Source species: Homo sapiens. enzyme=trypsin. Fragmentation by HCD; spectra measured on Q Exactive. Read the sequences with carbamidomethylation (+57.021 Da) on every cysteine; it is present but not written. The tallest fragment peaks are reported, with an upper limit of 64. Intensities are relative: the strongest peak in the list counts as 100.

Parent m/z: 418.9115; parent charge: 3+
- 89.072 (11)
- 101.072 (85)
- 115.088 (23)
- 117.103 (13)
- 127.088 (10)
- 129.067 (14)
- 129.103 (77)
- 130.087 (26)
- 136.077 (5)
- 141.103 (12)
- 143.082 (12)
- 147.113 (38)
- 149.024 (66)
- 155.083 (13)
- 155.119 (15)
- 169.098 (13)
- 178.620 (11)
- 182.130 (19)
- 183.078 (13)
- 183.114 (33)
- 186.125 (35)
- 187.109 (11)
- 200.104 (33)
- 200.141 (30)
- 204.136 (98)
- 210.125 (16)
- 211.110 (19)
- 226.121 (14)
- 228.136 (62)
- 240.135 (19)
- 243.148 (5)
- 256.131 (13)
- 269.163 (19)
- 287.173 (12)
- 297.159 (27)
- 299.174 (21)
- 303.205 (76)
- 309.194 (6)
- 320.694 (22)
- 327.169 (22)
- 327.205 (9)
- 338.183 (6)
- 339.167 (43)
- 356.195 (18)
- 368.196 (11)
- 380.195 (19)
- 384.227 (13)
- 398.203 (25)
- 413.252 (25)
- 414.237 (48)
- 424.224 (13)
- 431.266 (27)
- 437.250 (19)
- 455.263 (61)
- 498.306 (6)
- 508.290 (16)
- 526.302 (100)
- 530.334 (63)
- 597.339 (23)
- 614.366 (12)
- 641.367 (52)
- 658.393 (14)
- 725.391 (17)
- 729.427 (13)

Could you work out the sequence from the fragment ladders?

The 3+ precursor at m/z 418.9115 corresponds to a neutral mass of 1253.713 Da.

y series, reading in from the C-terminus, initial value water plus a proton (19.018):
y1 147.113: +128.095 = K
y2 204.136: +57.023 = G
y3 303.205: +99.069 = V
y4 431.266: +128.061 = Q
y5 530.334: +99.068 = V
y6 658.393: +128.059 = Q
y7 729.427: +71.034 = A
Subtracting the last y ion from MH+: 525.29 = a gap, left open

b series, read from the N-terminus, starting from a proton (1.007):
b(n) 287.173: +286.166 = a gap, left open
b(n) 384.227: +97.054 = P
b(n) 455.263: +71.036 = A
b(n) 526.302: +71.039 = A
b(n) 597.339: +71.037 = A
b(n) 725.391: +128.052 = Q

Result: <286.166>PAAAQVQVGK, incomplete where a mass is shown.

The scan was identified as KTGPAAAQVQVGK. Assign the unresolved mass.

KTG weighs 286.164, for the gap of 286.166.
Total: 1253.709 Da calculated, 1253.713 Da from the precursor.

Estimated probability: 99%
Fragment ions: 101.072 immonium Q, 115.088 int AA-CO, 127.088 int GP-CO, 129.103 y1-H2O+, 130.087 y1-NH3+, 141.103 int PA-CO, 143.082 int AA, 147.113 y1+, 155.083 int GP, 169.098 int PA, 186.125 y2-H2O+, 187.109 y2-NH3+, 200.104 int AQ, 204.136 y2+, 226.121 int GPA, 228.136 b5++, 240.135 int PAA, 256.131 int TGP, 269.163 b3-H2O+, 287.173 b3+, 297.159 int GPAA, 299.174 b7++, 303.205 y3+, 327.169 int TGPA, 327.205 int VQV, 356.195 int QVQ, 384.227 b4+, 413.252 y4-H2O+, 414.237 y4-NH3+, 431.266 y4+, 437.250 b5-H2O+, 455.263 b5+, 498.306 a6+, 508.290 b6-H2O+, 526.302 b6+, 530.334 y5+, 597.339 b7+, 641.367 y6-NH3+, 658.393 y6+, 725.391 b8+, 729.427 y7+